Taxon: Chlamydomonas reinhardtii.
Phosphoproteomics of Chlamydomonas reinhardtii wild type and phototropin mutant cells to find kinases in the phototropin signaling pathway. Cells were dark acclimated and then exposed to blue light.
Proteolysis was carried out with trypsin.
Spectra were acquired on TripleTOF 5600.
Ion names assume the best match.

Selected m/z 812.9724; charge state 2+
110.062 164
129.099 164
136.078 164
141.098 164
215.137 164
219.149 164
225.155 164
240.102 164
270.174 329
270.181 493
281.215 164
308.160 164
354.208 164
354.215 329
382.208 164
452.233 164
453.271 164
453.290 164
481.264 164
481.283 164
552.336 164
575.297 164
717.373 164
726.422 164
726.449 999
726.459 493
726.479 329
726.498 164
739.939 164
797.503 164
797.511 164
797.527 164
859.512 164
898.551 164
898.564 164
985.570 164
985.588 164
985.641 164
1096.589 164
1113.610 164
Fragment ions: b3 270.181, int PGGGL 382.208, y8 726.449, y9 797.503, y10 898.551, y11 985.570, y12-NH3 1096.589, y12 1113.610
Ranking:
- GLVLEQSTAPGGGLVVK (very likely)
Share of listed intensity explained: 29%
Bonds covered: 6 of 16
From protein: Uncharacterized protein (CHLRE_12g510400v5, A8IKN8)
Position in protein: 53-69
Species: Chlamydomonas reinhardtii
Neutral mass: 1623.930 Da
Stretches of unproven order: G1-V3, L4-E5, P10-K17